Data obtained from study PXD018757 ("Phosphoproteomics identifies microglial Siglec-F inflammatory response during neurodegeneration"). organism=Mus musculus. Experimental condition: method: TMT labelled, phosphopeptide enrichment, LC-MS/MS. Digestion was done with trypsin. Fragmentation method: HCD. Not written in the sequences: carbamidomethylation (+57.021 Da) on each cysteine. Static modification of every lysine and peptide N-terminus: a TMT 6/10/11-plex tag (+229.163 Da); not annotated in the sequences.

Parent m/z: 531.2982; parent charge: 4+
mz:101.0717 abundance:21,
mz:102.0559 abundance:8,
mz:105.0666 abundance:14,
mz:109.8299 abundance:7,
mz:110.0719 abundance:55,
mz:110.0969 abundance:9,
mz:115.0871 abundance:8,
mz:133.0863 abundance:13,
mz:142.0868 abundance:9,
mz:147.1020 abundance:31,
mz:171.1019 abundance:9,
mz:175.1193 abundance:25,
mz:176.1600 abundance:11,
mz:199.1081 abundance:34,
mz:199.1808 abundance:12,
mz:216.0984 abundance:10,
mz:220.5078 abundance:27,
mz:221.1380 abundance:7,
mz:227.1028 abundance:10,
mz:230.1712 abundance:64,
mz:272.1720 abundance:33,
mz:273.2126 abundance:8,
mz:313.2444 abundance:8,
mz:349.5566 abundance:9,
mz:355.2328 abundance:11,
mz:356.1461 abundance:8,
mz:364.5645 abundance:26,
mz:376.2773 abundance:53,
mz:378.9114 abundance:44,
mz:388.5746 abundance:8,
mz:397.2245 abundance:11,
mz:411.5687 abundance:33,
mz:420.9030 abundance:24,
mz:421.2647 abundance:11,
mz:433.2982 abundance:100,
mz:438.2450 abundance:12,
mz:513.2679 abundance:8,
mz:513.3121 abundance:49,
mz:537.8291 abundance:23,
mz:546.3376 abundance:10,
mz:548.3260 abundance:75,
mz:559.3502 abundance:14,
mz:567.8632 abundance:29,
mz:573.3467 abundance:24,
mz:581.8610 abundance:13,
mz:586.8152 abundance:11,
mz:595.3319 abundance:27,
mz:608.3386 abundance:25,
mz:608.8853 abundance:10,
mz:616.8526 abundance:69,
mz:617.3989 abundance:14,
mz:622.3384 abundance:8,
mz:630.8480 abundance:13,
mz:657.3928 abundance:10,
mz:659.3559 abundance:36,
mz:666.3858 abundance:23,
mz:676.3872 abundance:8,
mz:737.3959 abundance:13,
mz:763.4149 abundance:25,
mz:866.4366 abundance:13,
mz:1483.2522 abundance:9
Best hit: RRS(+79.97)RPLNAVSQDGK
Confidence in the match: 99%
Other contenders: none
Modified residues: phosphorylation on S3
Elemental formula: C80[13C]8H155N28[15N]2O28P
Calculated monoisotopic mass: 2121.1574 Da
Mass error: +3.0 ppm
Intensity explained: 37%
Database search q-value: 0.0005
Order taken from the database: R1-N7
Fragment matches:
| m/z | ion |
|---|---|
| 433.2982 | y2 |
| 548.3260 | y3 |
| 230.1712 | intact tag |
| 376.2773 | y1 |
| 659.3559 | y4-NH3 |
| 595.3319 | b7++ |
| 763.4149 | y5 |
| 420.9030 | b8+++ |
| 101.0717 | imm. Q |
| 630.8480 | b8++ |
| 581.8610 | b8-H3PO4++ |
| 586.8152 | b7-NH3++ |
| 397.2245 | b7+++ |
| 546.3376 | b7-H3PO4++ |
| 676.3872 | y4 |
| 622.3384 | b8-NH3++ |